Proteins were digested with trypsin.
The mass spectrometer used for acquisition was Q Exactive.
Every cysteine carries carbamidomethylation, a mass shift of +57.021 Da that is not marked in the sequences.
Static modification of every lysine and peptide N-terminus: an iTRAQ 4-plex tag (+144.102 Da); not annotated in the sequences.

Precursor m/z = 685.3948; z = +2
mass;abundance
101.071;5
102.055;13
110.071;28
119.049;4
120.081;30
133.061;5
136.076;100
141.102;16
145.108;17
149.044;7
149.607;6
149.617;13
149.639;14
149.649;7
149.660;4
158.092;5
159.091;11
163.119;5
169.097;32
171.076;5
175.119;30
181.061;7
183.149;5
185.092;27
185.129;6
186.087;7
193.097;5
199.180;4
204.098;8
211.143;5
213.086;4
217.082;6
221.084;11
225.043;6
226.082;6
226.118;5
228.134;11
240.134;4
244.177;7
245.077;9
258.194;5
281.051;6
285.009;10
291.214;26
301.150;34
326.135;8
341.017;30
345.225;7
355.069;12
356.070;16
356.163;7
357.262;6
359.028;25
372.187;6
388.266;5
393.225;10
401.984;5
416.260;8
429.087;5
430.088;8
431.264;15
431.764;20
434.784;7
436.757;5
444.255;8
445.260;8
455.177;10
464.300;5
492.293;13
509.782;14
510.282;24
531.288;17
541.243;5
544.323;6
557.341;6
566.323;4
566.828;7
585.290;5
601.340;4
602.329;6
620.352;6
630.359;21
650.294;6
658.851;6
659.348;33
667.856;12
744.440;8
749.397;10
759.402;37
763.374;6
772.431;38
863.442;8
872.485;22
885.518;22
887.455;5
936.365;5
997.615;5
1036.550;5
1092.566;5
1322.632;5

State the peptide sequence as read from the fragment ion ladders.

At charge 2+, a precursor m/z of 685.3948 gives a neutral mass of 1368.775 Da.

y series, reading in from the C-terminus, initial value water plus a proton (19.018):
y1 133.061: +114.043 = N
y2 204.098: +71.037 = A
y3 301.150: +97.052 = P
y4 372.187: +71.037 = A
Difference between MH+ and the last y ion: 997.60 = a stretch that the mass alone does not identify

The b ions, taken from the N-terminus, build up from a proton (1.007):
b2 345.225: +344.218 = a mass that would fit L/I + S, or T + V, after taking off the terminal +144.10
b3 416.260: +71.035 = A
b4 531.288: +115.028 = D
b5 659.348: +128.060 = Q
b6 772.431: +113.083 = L/I
b7 885.518: +113.087 = L/I

From b 885.518, y 372.187 and the neutral mass: 113.08 = L/I

From these steps alone: [344.218 Da]ADQLLLAPAN. I and L are not distinguished.

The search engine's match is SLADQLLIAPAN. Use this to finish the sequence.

- (+144.10)-SL: calculated 344.218, observed 344.218
Whole peptide: calculated 1368.773 Da, measured 1368.775.

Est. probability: 99%
Matched peaks: y1 = 133.061, y2 = 204.098, y3 = 301.150, y4 = 372.187, b2 = 345.225, b3 = 416.260, b4 = 531.288, b5 = 659.348, b6 = 772.431, b7 = 885.518, y2-H2O = 186.087, a3 = 388.266, a6 = 744.440, immonium Q = 101.071, intact tag = 145.108